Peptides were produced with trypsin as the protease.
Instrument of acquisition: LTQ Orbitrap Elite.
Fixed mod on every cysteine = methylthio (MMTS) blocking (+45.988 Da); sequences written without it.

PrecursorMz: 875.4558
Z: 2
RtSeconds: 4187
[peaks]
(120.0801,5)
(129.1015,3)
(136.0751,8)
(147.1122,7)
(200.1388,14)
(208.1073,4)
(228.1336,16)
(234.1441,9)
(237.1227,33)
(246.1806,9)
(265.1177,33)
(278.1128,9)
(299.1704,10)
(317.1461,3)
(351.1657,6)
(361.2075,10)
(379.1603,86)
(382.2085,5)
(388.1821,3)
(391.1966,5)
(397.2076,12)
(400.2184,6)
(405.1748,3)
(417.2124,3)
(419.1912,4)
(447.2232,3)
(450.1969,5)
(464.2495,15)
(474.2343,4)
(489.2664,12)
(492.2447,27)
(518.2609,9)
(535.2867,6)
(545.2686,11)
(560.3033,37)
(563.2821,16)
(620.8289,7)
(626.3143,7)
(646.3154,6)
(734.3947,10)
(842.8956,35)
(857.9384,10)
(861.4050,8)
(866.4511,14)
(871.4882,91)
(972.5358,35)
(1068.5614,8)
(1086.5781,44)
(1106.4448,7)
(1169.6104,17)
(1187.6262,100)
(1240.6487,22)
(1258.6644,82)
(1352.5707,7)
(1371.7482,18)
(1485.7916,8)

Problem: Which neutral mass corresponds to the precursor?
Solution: 1748.897 Da, where the mass equals 2 times (m/z − 1.00728).

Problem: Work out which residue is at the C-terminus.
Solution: Lysine, K.

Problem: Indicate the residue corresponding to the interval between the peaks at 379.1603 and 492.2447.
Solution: Difference 113.0844, in line with leucine or isoleucine (L/I) (residue mass 113.0841).

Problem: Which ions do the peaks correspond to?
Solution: y1-H2O = 129.1015 | imm(Y) = 136.0751 | y1 = 147.1122 | internal-NL-CO = 200.1388 | internal-NL = 228.1336 | a2 = 237.1227 | y2 = 246.1806 | b2 = 265.1177 | internal-YN = 278.1128 | internal-NLA = 299.1704 | internal-TNT = 317.1461 | a3 = 351.1657 | y3 = 361.2075 | b3 = 379.1603 | internal-ATNT = 388.1821 | internal-YNL = 391.1966 | internal-NLAT = 400.2184 | a4 = 464.2495 | b4-H2O = 474.2343 | y4 = 489.2664 | b4 = 492.2447 | a5 = 535.2867 | b5-H2O = 545.2686 | y5 = 560.3033 | b5 = 563.2821 | y12-H2O++ = 620.8289 | internal-PTIAQD = 626.3143 | b6-H2O = 646.3154 | y14-H2O++ = 734.3947 | b8-H2O = 861.4050 | prec-H2O++ = 866.4511 | y8 = 871.4882 | y9 = 972.5358 | y10-H2O = 1068.5614 | y10 = 1086.5781 | y11-H2O = 1169.6104 | y11 = 1187.6262 | y12-H2O = 1240.6487 | y12 = 1258.6644 | y13 = 1371.7482 | y14 = 1485.7916

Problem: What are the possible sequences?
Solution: TYNLATNTPTIAQDVK
ID confidence: 99%

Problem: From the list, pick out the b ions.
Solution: b2, b3, b4 and b5.

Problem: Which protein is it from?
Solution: Uncharacterized protein (POCTA_138.1.T0090058, A0A8S1SCR8, Paramecium octaurelia), residues 6755 to 6770.

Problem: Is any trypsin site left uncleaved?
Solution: None present.

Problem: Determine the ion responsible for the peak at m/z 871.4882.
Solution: The peak at m/z 871.4882 is assigned to y8, which represents the last 8 residues (PTIAQDVK), charge 1+.